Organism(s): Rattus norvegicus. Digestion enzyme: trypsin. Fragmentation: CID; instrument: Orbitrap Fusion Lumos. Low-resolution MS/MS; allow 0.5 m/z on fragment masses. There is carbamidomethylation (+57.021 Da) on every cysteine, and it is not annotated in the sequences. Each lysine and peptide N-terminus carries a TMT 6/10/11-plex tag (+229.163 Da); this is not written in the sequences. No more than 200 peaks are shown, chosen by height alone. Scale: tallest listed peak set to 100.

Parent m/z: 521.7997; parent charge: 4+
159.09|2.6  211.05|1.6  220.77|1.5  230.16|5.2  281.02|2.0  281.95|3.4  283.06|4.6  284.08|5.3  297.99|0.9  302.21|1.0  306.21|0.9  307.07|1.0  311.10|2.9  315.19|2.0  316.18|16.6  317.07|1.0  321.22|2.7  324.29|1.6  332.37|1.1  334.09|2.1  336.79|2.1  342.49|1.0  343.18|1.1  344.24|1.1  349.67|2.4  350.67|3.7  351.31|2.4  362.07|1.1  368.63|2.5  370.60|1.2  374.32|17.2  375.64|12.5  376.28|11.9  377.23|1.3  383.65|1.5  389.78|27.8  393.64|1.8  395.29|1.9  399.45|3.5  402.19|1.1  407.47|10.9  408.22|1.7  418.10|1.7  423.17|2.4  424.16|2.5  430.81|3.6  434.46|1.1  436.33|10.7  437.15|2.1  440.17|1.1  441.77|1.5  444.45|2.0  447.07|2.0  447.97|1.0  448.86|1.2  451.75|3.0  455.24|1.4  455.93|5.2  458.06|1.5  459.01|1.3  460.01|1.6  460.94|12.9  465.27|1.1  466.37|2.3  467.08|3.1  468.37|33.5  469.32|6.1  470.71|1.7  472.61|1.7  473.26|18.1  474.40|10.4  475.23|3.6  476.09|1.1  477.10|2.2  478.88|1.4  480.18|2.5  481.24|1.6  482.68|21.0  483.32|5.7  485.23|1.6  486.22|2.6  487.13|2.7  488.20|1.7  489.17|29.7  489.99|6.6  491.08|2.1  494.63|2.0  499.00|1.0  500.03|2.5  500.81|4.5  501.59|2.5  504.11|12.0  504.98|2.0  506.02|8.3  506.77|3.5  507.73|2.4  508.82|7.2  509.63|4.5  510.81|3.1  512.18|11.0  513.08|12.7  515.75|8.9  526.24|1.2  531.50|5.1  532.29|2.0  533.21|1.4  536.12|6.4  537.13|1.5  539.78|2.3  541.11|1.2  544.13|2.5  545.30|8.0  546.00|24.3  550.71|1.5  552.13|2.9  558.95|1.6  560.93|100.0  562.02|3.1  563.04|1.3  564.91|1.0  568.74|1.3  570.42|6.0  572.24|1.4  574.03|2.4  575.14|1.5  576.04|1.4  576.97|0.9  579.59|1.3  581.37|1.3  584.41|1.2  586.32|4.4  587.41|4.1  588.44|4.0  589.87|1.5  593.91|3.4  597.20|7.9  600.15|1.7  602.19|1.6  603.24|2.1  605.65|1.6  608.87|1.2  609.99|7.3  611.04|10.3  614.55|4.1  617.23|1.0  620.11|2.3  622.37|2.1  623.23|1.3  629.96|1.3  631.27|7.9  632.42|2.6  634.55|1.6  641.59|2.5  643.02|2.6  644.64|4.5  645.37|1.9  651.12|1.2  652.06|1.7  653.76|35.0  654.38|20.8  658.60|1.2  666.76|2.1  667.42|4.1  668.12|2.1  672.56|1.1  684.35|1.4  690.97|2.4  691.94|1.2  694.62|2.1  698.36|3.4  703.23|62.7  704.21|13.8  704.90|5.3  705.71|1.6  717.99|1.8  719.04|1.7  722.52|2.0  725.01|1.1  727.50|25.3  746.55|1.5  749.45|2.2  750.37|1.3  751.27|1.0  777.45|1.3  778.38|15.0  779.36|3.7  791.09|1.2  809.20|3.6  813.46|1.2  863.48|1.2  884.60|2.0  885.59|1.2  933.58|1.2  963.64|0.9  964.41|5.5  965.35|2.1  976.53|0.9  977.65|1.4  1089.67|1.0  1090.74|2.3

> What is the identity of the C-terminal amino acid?
The residue is lysine (K).

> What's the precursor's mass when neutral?
A neutral mass of 2083.170 Da follows from (m/z − 1.00728) × 4.

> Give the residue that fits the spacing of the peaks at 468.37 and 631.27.
The peaks are 162.90 apart, matching tyrosine (Y) with residue mass 163.06.

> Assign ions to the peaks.
y1: 376.28
y4: 698.36
y7 2+: 512.18
y8 2+: 560.93
y8 3+: 374.32
y9 2+: 653.76
y9 3+: 436.33
y10 2+: 727.50
b2: 468.37
b3: 631.27
b3 2+: 316.18
b4: 778.38
b4 2+: 389.78
b5: 964.41
b5 2+: 482.68
y2 or y7-NH3 2+: 504.11
W immonium: 159.09
y1 iso1: 377.23
b2 iso1: 469.32
b3 iso1: 632.42
b4 iso1: 779.36
b5 iso1: 965.35

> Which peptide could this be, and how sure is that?
THYFWPLLVGHQK
Assignment confidence: 99%